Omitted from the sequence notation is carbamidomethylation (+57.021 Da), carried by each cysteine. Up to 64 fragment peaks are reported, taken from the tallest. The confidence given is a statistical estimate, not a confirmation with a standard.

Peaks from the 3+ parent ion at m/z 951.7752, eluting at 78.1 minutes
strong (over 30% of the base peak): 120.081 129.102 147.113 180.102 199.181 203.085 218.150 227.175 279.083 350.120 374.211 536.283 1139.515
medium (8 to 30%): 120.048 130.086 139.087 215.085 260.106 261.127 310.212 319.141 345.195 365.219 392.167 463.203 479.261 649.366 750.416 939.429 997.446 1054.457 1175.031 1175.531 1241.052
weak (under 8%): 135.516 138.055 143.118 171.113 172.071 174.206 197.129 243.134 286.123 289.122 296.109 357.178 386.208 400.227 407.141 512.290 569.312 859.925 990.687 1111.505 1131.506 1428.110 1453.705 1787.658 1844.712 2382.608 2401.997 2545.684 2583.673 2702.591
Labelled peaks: 147.113 [y1], 218.150 [y2], 365.219 [y3], 479.261 [y4], 536.283 [y5], 649.366 [y6], 750.416 [y7], 939.429 [y17^2], 1054.457 [y19^2], 1139.515 [y21^2], 1175.031 [y22^2], 227.175 [b2], 374.211 [b3], 129.102 [y1-H2O], 130.086 [y1-NH3], 310.212 [b3-CH4SO], 512.290 [b5-CH4SO], 569.312 [b6-CH4SO], 199.181 [a2], 143.118 [int. GI-CO], 171.113 [int. GI], 172.071 [int. GN], 203.085 [int. MA], 260.106 [int. MAG], 261.127 [int. LM[Oxidation]], 279.083 [int. M[Oxidation]M], 319.141 [int. GNF], 350.120 [int. M[Oxidation]MA], 357.178 [int. AGID], 392.167 [int. LM[Oxidation]M], 407.141 [int. M[Oxidation]MAG], 463.203 [int. LM[Oxidation]MA], 120.081 [imm F], 1175.531 [y22^2 iso1]
Best match: LLM[Oxidation]MAGIDDCYTSARGCTATLGNFAK (95%)
Mods: oxidation on M3
Chemical formula: C119H193N33O40S4
Monoisotopic mass: 2852.2965 Da
Precursor error: +2.5 ppm
Bond coverage: 13 of 25
Stretches of unproven order: G6-I7, C10-A19

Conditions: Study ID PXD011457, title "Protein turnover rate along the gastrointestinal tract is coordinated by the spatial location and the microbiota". This one is from Mus musculus. The sample: fraction: SAX fraction pH 3. Cleaved with trypsin. Fragmentation: HCD.